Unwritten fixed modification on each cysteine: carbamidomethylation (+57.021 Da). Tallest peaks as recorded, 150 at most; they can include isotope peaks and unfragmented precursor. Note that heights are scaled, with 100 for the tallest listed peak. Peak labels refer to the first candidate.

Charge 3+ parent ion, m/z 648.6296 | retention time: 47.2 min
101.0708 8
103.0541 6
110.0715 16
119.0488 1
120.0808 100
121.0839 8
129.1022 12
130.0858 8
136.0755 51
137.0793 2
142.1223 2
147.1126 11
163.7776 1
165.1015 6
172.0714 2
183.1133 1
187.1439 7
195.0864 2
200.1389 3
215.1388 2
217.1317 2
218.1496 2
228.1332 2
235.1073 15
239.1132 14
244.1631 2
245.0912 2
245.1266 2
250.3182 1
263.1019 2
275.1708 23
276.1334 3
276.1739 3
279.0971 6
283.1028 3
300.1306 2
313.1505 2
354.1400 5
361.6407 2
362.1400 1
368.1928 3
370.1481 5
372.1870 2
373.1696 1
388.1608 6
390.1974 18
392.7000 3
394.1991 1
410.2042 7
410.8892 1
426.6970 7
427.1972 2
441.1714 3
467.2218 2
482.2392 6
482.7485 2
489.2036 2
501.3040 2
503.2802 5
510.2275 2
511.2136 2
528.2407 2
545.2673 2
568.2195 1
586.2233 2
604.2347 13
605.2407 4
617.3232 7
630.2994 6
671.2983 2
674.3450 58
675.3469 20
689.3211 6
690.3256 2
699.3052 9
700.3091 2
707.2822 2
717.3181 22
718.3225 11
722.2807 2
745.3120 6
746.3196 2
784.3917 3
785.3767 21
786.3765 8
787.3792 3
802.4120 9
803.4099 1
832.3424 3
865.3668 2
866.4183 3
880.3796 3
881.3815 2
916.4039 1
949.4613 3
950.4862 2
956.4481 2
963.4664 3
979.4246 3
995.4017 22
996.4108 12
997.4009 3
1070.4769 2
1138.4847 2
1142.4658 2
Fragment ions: y1 +K (147.1126), y2 +A (218.1496), y3 +G (275.1708), y4 +D (390.1974), y5 +I (503.2802), y6 +N (617.3232), y7 +G (674.3450), b3 +YSH (388.1608), b4 +T (489.2036), b5 +D (604.2347), b6 +L (717.3181), b7 +Y (880.3796), b8 +D (995.4017), b9 +F (1142.4658), y1-H2O (129.1022), y1-NH3 (130.0858), y2-H2O (200.1389), y4-H2O (372.1870), y4-NH3 (373.1696), y8-H2O (784.3917), y8-NH3 (785.3767), y8-H2O++ (392.7000), b3-H2O (370.1481), b5-H2O (586.2233), b6-H2O (699.3052), a6 (689.3211), int GN (172.0714), int NI (228.1332), int DF-CO (235.1073), int HT (239.1132), int DF (263.1019), int FQ (276.1334), int YD (279.0971), int QGN (300.1306), int HTD (354.1400), int SHTD (441.1714), int HTDL (467.2218), imm Q (101.0708), imm H (110.0715), imm F (120.0808), imm Y (136.0755), imm F iso1 (121.0839), imm Y iso1 (137.0793), y3 iso1 (276.1739), b5 iso1 (605.2407), y7 iso1 (675.3469), a6 iso1 (690.3256), b6-H2O iso1 (700.3091), b6 iso1 (718.3225), y8-NH3 iso1 (786.3765), y8-NH3 iso2 (787.3792), b7 iso1 (881.3815), b8 iso1 (996.4108)
Potential peptides:
- YSHTDLYDFQGNIDGAK - secure
Formula: C86H122N22O30 | Error: -1.4 ppm | Order not fixed by the main ion series: Y1-H3

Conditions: Peptides were generated by digestion with trypsin. Measured on Q Exactive.